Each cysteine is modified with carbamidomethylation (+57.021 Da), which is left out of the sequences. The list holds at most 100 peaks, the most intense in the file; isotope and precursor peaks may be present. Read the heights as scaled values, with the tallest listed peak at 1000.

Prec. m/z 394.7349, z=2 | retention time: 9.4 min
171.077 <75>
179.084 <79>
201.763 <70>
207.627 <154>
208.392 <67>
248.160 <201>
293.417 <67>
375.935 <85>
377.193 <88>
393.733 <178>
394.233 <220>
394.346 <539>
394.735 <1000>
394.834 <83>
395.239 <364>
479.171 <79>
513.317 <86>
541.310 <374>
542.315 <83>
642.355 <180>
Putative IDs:
#1 SRTPVTK - more likely than not
Annotation:
mz,ion
394.735,p++
541.310,b5
395.239,p++ M+1
248.160,y2
642.355,b6
513.317,a5
542.315,b5 M+1

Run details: The sample derives from Aquifex aeolicus. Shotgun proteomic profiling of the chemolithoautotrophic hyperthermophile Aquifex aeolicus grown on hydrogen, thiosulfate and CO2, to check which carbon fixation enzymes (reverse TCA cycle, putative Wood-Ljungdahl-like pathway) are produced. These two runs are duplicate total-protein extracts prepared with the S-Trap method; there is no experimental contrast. Experimental condition: strain: VF5; material: cells; medium: SME mineral medium with H2/CO2 and thiosulfate; time: late exponential phase; extract: soluble fraction. Digestion enzyme: trypsin. MS/MS on Q Exactive, fragmentation by HCD.